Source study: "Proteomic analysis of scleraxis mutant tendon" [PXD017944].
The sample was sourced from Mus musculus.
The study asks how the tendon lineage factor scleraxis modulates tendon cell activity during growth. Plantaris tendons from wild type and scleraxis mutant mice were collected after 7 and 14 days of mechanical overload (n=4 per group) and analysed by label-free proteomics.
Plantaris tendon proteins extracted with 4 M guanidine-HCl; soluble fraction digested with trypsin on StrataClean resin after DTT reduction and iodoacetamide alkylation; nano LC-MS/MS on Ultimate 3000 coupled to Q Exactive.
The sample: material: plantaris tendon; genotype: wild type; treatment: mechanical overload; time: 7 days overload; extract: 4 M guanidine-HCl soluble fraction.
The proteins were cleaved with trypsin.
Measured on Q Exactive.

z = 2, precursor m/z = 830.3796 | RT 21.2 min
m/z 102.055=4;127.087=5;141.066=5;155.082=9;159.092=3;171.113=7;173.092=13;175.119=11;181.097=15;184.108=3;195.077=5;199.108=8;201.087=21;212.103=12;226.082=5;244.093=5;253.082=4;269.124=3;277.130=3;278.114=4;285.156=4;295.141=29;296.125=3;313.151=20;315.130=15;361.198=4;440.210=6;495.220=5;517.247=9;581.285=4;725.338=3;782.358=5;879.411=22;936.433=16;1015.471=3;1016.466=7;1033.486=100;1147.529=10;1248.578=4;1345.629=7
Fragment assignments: immonium E = 102.055, int(PG-CO) = 127.087, int(PG) = 155.082, immonium W = 159.092, int(PT-CO) = 171.113, a2 = 173.092, y1 = 175.119, int(PT-H2O) = 181.097, int(NP-CO) = 184.108, int(PT) = 199.108, b2 = 201.087, int(NP) = 212.103, int(EN-H2O) = 226.082, int(EN) = 244.093, int(NPG) = 269.124, int(NPT-H2O) = 295.141, int(NPT) = 313.151, b3 = 315.130, y2 = 361.198, y8++ = 440.210, b5-H2O = 495.220, y10++ = 517.247, y4 = 581.285, y6 = 725.338, y7 = 782.358, y8 = 879.411, y9 = 936.433, y10-H2O = 1015.471, y10-NH3 = 1016.466, y10 = 1033.486, y11 = 1147.529, y12 = 1248.578, y13 = 1345.629
Matches:
#1 AENPTNPGPGGSGYWR - high, 99%
Monoisotopic mass: 1658.7437 Da | Mass error: +0.6 ppm | Matched intensity: 94% | Neutral mass: 1658.745 Da